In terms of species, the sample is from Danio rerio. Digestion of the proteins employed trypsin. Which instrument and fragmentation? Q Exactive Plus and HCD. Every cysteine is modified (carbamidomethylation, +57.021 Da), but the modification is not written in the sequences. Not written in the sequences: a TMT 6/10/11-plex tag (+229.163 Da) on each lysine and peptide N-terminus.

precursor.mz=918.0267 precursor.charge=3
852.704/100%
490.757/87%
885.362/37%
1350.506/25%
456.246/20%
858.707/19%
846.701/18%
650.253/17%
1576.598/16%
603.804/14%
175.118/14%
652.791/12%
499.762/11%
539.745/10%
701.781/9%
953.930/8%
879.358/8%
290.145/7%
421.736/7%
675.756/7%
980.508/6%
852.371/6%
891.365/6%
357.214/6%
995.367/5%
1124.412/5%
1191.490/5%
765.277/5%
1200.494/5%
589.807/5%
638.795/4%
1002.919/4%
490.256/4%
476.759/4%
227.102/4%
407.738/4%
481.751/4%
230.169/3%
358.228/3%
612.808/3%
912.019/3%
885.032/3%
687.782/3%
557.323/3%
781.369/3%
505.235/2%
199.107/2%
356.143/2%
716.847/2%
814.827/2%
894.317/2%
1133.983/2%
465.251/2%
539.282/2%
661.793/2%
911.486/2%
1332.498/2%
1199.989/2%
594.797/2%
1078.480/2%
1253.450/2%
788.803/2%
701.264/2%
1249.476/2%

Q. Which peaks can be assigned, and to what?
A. 885.362 is prec-H3PO4^3+, 1350.506 is y11, 456.246 is b6-H3PO4^2+, 650.253 is y5, 1576.598 is y13, 175.118 is y1, 652.791 is b9-H3PO4^2+, 539.745 is b7-H3PO4^2+, 701.781 is b9^2+, 290.145 is y2, 421.736 is b5^2+, 675.756 is y11^2+, 357.214 is b4^2+, 995.367 is y8, 1124.412 is y9, 765.277 is y6, 1002.919 is b15-H3PO4^2+, 227.102 is int(PE), 230.169 is intact tag, 358.228 is b1, 912.019 is prec-H2O^3+, 557.323 is b3, 505.235 is b6^2+, 199.107 is int(PE-CO), 356.143 is int(EPE), 814.827 is b11^2+, 894.317 is y7, 911.486 is b6-H3PO4, 1332.498 is y11-H2O, 1078.480 is b7-H3PO4, 1253.450 is y10, 788.803 is y13^2+, 701.264 is int(PEETED)

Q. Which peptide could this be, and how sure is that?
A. QAQRES[+79.9663]S[+79.9663]PEPEETEDACEDR
Confidence: 0.99